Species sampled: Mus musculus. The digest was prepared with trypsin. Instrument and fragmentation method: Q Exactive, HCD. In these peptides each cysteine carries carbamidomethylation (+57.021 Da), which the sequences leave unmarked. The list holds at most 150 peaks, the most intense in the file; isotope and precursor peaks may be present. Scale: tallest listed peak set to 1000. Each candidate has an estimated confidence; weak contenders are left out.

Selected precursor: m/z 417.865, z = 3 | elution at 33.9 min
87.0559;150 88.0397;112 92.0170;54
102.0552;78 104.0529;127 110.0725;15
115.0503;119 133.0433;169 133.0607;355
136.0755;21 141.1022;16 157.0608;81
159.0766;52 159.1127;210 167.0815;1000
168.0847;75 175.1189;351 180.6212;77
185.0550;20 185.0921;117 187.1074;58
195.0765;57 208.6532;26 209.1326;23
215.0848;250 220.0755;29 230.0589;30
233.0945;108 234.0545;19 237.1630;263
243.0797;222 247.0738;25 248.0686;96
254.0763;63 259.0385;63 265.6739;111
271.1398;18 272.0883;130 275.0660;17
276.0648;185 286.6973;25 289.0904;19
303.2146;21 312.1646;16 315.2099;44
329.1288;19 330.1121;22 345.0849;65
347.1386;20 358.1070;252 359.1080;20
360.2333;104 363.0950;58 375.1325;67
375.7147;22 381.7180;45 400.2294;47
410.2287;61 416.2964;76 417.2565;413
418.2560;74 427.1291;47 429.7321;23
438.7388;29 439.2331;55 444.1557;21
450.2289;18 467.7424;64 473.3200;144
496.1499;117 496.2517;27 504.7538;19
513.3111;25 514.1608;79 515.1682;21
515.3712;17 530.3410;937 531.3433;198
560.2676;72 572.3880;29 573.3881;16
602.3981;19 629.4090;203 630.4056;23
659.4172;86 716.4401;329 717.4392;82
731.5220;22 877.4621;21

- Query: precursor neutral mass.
  1250.573 Da, i.e. (m/z − 1.00728) × 3.

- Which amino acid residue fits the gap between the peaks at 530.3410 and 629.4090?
  The spacing comes out at 99.0680. That corresponds to valine (V), residue mass 99.0684.

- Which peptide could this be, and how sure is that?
  EMDCSVLK[+114.0429]R - 99%

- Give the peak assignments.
  y1	175.1189
y2^2	209.1326
y3	530.3410
y3^2	265.6739
y4	629.4090
y4^2	315.2099
y5	716.4401
y6^2	438.7388
y7^2	496.2517
y2-NH3	400.2294
y3-NH3	513.3111
y6-H2O^2	429.7321
b2-H2O	243.0797
b3-H2O	358.1070
a1	102.0552
a2	233.0945
internal CSV-H2O	329.1288
internal DCS-H2O	345.0849
internal CSV	347.1386
internal DCS	363.0950
D immonium	88.0397
M immonium	104.0529
C(cam) immonium	133.0433
b3-H2O M+1	359.1080
y3 M+1	531.3433
y5 M+1	717.4392

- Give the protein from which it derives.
  Dual specificity protein phosphatase 4 (Dusp4, Q8BFV3), residues 9 to 17.